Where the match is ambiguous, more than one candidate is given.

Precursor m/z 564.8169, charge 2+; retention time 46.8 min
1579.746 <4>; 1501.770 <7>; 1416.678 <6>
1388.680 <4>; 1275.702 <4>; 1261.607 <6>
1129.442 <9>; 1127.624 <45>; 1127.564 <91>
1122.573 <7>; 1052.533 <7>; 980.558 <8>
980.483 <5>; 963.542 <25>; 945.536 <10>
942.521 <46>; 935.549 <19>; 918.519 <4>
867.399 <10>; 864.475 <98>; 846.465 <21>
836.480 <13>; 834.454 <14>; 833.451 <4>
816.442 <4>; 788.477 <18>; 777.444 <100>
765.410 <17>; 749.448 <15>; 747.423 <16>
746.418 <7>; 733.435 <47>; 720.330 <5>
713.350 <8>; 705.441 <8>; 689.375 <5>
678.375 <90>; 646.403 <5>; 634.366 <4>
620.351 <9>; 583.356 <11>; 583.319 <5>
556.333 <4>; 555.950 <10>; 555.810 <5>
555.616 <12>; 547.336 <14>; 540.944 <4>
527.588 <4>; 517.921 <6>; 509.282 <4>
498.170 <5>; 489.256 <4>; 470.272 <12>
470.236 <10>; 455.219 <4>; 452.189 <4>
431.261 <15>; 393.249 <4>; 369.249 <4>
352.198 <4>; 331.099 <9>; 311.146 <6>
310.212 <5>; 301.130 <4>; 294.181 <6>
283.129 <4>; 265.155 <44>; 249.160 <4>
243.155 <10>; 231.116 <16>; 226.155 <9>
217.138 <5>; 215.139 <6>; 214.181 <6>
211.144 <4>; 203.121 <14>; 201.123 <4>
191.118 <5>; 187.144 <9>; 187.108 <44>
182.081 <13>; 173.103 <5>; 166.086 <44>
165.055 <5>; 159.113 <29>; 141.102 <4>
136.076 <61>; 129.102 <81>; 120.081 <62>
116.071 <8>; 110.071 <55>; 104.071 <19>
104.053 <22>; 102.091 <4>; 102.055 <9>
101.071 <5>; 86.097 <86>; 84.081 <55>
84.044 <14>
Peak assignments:
* 84.08 = Imm-K-NH3
* 86.10 = Imm-L/I
* 104.05 = Imm-M
* 110.07 = Imm-H
* 120.08 = Imm-F
* 159.11 = a2
* 166.09 = y1
* 187.11 = b2
* 265.16 = y2
* 509.28 = y4
* 547.34 = internal PKHAL
* 555.81 = precursor-H2O++
* 620.35 = b6
* 678.38 = internal PKHALM
* 705.44 = a7
* 733.44 = b7
* 836.48 = a8
* 846.47 = b8-H2O
* 864.48 = b8
* 935.55 = a9
* 942.52 = y8
* 945.54 = b9-H2O
* 963.54 = b9
Plausible peptides:
1. VSPKHALMVF, probability 0.95
Modified residues: none
Formula: C53H85N13O12S
Calculated monoisotopic mass: 1127.6161 Da
Share of listed intensity explained: 48%
Taxon: Homo sapiens
Precursor neutral mass: 1127.619 Da

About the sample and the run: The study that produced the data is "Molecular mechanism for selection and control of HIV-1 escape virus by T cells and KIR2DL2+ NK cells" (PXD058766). The study covers Homo sapiens and Human immunodeficiency virus 1. Sample details: strain: CD4.221-C*12:02; material: B lymphoblastoid cells; treatment: HIV-1 NL4-3 PolV472A infection; genotype: virus Pol V472A mutant; time: 3 days post infection; extract: HLA class I peptides (W6/32 immunoprecipitation); fraction: odd fraction pool. Enzyme field: none; sample not digested. For these measurements the instrument was Q Exactive HF.